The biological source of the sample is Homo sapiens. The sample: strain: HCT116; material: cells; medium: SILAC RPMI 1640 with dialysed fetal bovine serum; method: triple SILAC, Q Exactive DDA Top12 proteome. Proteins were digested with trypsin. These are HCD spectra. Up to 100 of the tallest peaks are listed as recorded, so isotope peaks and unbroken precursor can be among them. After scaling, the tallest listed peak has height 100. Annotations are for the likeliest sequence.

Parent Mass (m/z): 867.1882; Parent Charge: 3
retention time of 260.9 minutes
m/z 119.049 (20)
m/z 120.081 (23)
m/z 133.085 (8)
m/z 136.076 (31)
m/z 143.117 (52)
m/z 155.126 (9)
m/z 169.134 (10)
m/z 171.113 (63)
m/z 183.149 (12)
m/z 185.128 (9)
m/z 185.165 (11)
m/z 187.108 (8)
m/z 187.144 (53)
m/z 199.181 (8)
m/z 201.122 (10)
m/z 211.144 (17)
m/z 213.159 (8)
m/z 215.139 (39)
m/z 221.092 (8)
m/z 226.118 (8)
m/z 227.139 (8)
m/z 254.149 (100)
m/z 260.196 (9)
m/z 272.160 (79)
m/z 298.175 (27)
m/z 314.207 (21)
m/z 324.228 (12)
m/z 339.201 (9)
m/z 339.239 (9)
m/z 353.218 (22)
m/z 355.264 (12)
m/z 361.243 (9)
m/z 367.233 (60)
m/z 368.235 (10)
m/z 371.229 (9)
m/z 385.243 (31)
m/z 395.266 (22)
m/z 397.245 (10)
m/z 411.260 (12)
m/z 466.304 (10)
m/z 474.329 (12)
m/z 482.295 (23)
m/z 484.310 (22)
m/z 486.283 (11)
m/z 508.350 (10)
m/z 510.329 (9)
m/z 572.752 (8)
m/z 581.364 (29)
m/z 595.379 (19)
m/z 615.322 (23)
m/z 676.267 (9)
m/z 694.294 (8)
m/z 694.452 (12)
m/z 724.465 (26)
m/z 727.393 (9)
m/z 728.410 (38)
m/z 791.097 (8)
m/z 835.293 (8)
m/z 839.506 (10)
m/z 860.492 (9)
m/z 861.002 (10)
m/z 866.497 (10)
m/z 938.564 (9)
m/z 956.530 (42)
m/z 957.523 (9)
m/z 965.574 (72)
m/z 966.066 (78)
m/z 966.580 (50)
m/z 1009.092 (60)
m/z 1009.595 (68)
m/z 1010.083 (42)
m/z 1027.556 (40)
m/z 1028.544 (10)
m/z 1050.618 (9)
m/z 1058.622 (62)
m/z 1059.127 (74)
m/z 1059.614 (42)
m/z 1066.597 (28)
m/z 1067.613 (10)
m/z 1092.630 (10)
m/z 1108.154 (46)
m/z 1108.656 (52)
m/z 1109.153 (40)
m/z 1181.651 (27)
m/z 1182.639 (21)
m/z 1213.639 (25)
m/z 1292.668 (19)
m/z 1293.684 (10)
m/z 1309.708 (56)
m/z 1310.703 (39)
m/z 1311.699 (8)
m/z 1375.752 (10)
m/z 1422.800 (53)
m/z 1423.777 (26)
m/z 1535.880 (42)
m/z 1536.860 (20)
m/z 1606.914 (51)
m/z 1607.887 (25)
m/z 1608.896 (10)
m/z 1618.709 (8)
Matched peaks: y2 +LK 260.196, y3 +T 361.243, y4 +L 474.329, y6 +HL 724.465, y7 +D 839.506, y8 +V 938.564, y10 +DQ 1181.651, y11 +Q 1309.708, y12 +I 1422.800, y13 +L 1535.880, y14 +A 1606.914, y15 2+ +I 860.492, y17 2+ +PL 965.574, y18 2+ +S 1009.092, y19 2+ +V 1058.622, y20 2+ +V 1108.154, b2 +GI 171.113, b3 +T 272.160, b4 +I 385.243, b5 +V 484.310, y11-NH3 1292.668, b3-H2O 254.149, b4-H2O 367.233, b5-H2O 466.304, a2 143.117, int PL-CO 183.149, int IA 185.128, int IV-CO 185.165, int VS 187.108, int IT-CO 187.144, int PL 211.144, int IV 213.159, int IT 215.139, int SPL 298.175, int TIV 314.207, int PLI 324.228, int PLIA 395.266, int VSPL 397.245, int SPLI 411.260, int PLIAL 508.350, b4-H2O 13C 368.235, y18 2+ 13C 1009.595, y19 2+ 13C 1059.127, y20 2+ 13C 1108.656, y20 2+ 13C2 1109.153, y11 13C 1310.703, y11 13C2 1311.699
Proposed peptide: GITIVVSPLIALIQDQVDHLLTLK (secure)
Mods: none; Matched intensity: 62%; Cleavages seen: 18 of 23; Organism: Homo sapiens